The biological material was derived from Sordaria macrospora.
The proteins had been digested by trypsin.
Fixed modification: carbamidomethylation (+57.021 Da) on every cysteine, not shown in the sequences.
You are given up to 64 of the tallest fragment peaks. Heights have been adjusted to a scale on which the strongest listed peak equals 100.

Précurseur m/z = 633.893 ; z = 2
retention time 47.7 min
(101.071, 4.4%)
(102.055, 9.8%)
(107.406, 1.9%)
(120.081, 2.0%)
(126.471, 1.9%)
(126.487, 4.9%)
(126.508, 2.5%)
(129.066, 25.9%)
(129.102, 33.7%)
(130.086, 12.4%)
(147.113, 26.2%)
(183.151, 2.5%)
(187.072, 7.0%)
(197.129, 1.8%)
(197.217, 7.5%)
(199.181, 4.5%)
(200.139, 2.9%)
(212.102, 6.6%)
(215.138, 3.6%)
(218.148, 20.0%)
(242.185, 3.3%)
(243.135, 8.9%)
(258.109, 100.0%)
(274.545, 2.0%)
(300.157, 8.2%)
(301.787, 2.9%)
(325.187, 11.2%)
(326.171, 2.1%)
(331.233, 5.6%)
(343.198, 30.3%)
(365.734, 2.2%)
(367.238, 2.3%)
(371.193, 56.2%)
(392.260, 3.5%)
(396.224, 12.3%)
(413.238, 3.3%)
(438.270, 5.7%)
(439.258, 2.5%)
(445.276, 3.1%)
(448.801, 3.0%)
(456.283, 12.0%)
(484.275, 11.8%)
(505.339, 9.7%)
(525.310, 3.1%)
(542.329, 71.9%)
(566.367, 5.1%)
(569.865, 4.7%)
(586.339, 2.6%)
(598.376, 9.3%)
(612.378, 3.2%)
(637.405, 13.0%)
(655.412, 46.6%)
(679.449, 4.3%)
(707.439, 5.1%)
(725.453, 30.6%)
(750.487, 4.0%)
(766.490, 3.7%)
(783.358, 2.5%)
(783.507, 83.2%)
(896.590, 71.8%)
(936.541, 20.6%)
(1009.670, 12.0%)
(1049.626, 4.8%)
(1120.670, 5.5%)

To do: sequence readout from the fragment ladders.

Converting the precursor at m/z 633.893 (2+) to neutral mass gives 1265.771 Da.

Here is the y series, read from the C-terminus and starting from water plus a proton (19.018):
y1 147.113: +128.095 = K
y2 218.148: +71.035 = A
y3 331.233: +113.085 = L/I
y4 445.276: +114.043 = N
y5 542.329: +97.053 = P
y6 655.412: +113.083 = L/I
y7 783.507: +128.095 = K
y8 896.590: +113.083 = L/I
y9 1009.670: +113.080 = L/I
Subtracting the last y ion from MH+: 257.11 = tentatively A + W, or E + Q, order unknown

Stepping through the b ions from the N-terminus, beginning from a proton (1.007):
b? 129.066: +128.059 = tentatively Q, or A + G, order unknown
b? 258.109: +129.043 = E
b? 371.193: +113.084 = L/I
b? 484.275: +113.082 = L/I
b? 612.378: +128.103 = K
b? 725.453: +113.075 = L/I
b? 936.541: +211.088 = tentatively N + P, order unknown
b? 1049.626: +113.085 = L/I
b? 1120.670: +71.044 = A
Step from the last b ion to MH+ less water: 128.10 = K

That gives (128.059 Da)ELLKLPNLAK; these steps do not settle the rest. Leu and Ile weigh the same, so both are written L.

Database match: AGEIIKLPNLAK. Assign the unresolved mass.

128.059 = AG (calculated 128.059)
The whole peptide comes to 1265.771 Da, against 1265.771 measured.

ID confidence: very high
Fragment ions: a2 (101.071), imm(E) (102.055), b2 (129.066), y1-H2O (129.102), y1-NH3 (130.086), y1 (147.113), int(GE) (187.072), y2-H2O (200.139), int(PN) (212.102), int(EI-CO) (215.138), y2 (218.148), int(IK) (242.185), int(EI) (243.135), b3 (258.109), int(GEI) (300.157), int(LPN) (325.187), y3 (331.233), a4 (343.198), b4 (371.193), y7^2 (392.260), int(PNLA) (396.224), int(GEII) (413.238), int(LPNL) (438.270), y4 (445.276), y8^2 (448.801), a5 (456.283), b5 (484.275), y9^2 (505.339), y5-NH3 (525.310), y5 (542.329), y10^2 (569.865), y11^2 (598.376), b6 (612.378), y6 (655.412), b7-H2O (707.439), b7 (725.453), y7-NH3 (766.490), y7 (783.507), y8 (896.590), b9 (936.541), y9 (1009.670), b10 (1049.626), b11 (1120.670)